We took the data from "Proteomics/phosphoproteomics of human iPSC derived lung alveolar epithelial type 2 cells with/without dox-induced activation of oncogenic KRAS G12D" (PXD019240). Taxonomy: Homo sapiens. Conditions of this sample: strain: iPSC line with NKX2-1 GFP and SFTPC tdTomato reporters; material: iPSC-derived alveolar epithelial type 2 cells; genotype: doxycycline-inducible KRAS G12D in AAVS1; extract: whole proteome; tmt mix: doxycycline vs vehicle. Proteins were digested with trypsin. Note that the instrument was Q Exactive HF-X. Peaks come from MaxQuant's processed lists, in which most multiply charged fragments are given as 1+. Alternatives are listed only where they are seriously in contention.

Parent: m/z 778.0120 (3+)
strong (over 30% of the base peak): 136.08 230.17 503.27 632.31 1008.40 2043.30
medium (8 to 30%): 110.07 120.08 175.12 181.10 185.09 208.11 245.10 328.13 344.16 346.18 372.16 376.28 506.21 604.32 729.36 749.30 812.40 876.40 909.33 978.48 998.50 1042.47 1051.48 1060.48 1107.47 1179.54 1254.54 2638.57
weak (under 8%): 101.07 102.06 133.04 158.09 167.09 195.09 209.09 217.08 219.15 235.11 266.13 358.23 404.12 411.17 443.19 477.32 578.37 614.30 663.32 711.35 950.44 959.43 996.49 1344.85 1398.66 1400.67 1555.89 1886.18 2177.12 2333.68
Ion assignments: 175.12 y1 +R; 346.18 y3 +GN; 506.21 y4 +C[Carbamidomethyl]; 749.30 y6 +NE; 909.33 y7 +C[Carbamidomethyl]; 1008.40 y8 +V; 1107.47 y9 +V; 1254.54 y10 +F; 503.27 b3 +[TMT6plex]-SAD; 632.31 b4 +E; 729.36 b5 +P; 876.40 b6 +M[Oxidation]; 158.09 y1-NH3; 245.10 y4-NH3(2+); 614.30 b4-H2O; 711.35 b5-H2O; 812.40 b6-CH4SO; 959.43 b7-H2O; 1060.48 b8-H2O; 604.32 a4; 404.12 int(C[Carbamidomethyl]NE); 102.06 immonium E; 120.08 immonium F; 133.04 immonium C(cam); 230.17 tag ion
Top candidate: [TMT6plex]-SADEPM[Oxidation]TTFVVC[Carbamidomethyl]NEC[Carbamidomethyl]GNR (prob. 0.99)
Precursor mass error: +0.4 ppm
Matched intensity: 55%
Cleavages seen: 12 of 17
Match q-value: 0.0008
Protein: Transcription elongation factor A protein 1 (TCEA1, P23193)
Organism: Homo sapiens
Neutral mass: 2331.014 Da